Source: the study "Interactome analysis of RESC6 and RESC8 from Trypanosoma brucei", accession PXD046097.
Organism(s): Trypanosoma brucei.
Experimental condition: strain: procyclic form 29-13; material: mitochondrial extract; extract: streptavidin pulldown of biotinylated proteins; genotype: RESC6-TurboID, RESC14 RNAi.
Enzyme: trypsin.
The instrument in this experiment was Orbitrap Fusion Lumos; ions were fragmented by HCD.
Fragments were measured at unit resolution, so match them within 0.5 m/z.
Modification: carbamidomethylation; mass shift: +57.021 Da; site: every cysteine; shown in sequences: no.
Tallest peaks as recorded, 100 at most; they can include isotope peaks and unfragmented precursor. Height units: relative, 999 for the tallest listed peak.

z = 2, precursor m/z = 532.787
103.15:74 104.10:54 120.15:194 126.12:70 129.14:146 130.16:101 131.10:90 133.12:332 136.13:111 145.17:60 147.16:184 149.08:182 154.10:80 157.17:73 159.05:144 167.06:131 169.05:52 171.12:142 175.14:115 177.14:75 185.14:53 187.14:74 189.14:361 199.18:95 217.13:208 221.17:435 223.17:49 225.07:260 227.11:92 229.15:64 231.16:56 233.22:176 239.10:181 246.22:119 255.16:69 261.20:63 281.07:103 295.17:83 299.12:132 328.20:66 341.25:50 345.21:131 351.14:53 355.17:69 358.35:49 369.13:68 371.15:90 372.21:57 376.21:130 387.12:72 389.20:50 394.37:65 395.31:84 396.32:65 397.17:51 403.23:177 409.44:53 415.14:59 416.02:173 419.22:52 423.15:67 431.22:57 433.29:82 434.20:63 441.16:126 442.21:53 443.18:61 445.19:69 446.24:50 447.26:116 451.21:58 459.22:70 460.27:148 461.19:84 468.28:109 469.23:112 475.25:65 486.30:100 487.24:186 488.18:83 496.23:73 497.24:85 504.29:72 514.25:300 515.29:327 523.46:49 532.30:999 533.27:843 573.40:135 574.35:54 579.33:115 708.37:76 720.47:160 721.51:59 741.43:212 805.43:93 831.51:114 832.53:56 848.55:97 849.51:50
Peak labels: 147.16 -> y1 +K; 246.22 -> y2 +V; 460.27 -> y4 +DV; 573.40 -> y5 +L; 720.47 -> y6 +F; 848.55 -> y7 +Q; 217.13 -> b2 +SE; 129.14 -> y1-H2O; 229.15 -> y2-NH3; 831.51 -> y7-NH3; 199.18 -> b2-H2O; 328.20 -> b3-NH3; 475.25 -> b4-NH3; 189.14 -> a2; 345.21 -> b3 or y3; 120.15 -> immonium F; 574.35 -> y5 iso1; 721.51 -> y6 iso1; 832.53 -> y7-NH3 iso1; 849.51 -> y7 iso1
Hits:
  SEQFLDVVK	99%
Modified residues: none
Protein: Protein-serine/threonine kinase (TB927.1.1000, Q4GZB8)
Species: Trypanosoma brucei